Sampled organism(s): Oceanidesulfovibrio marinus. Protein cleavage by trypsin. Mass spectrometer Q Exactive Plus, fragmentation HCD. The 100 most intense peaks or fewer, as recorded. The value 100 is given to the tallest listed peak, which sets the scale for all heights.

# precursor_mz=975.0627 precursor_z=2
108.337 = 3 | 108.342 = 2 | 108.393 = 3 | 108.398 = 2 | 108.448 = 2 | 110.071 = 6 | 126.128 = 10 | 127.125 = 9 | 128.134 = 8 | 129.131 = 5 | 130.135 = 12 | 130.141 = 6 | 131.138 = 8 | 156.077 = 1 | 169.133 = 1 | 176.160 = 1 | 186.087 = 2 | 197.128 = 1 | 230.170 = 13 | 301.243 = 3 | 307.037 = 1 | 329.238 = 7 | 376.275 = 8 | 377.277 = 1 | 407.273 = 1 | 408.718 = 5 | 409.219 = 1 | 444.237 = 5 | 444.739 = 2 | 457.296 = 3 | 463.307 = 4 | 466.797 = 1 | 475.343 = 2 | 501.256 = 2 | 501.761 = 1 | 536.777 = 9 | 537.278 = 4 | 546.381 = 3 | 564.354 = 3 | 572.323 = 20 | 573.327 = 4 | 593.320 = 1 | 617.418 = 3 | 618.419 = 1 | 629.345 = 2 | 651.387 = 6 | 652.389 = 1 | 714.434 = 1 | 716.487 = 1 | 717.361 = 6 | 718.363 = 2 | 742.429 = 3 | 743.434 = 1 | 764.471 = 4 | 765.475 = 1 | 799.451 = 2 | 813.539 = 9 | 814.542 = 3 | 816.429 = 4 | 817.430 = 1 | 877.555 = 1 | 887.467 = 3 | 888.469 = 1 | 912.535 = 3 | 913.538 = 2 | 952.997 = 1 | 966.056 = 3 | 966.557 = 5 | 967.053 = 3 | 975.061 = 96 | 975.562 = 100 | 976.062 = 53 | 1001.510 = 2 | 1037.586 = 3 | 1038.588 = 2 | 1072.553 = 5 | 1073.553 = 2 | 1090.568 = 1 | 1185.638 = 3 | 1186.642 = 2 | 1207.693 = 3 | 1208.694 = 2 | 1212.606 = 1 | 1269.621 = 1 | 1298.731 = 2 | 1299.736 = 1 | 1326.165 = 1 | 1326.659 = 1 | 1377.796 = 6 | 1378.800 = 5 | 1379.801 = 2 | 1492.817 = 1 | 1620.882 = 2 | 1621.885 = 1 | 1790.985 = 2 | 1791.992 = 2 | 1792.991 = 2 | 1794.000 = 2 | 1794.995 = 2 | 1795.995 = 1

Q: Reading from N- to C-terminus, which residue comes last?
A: That is lysine (K).

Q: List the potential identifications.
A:
* [TMT6plex]-VQN[Deamidated]GLGIC[Carbamidomethyl]ILSTSK[TMT6plex] 0.99

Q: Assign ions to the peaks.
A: 975.562: p^2 isotope, 975.061: p^2, 976.062: p^2 2nd isotope, 572.323: b3, 230.170: intact tag, 130.135: reporter ion, 126.128: reporter ion, 127.125: reporter ion, 376.275: y1, 128.134: reporter ion, 131.138: reporter ion, 329.238: b1, 1377.796: y11, 130.141: reporter ion, 651.387: y4, 129.131: reporter ion, 1378.800: y11 isotope, 966.557: p-H2O^2 isotope, 463.307: y2, 573.327: b3 isotope, 764.471: y5, 742.429: b5, 457.296: b2, 966.056: p-H2O^2, 1037.586: y7, 1207.693: y9, 912.535: b7, 967.053: p-H2O^2 2nd isotope, 301.243: a1, 1185.638: b9, 564.354: y3, 799.451: b6, 1298.731: b10, 1208.694: y9 isotope, 629.345: b4, 1186.642: b9 isotope, 1379.801: y11 2nd isotope, 1620.882: y13, 1038.588: y7 isotope, 913.538: b7 isotope, 652.389: y4 isotope, 877.555: y6, 1621.885: y13 isotope, 714.434: a5, 1299.736: b10 isotope, 377.277: y1 isotope, 1492.817: y12, 743.434: b5 isotope, 765.475: y5 isotope

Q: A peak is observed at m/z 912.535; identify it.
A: m/z 912.535 is labelled b7, which refers to the first 7 residues (VQNGLGI), charge 1+.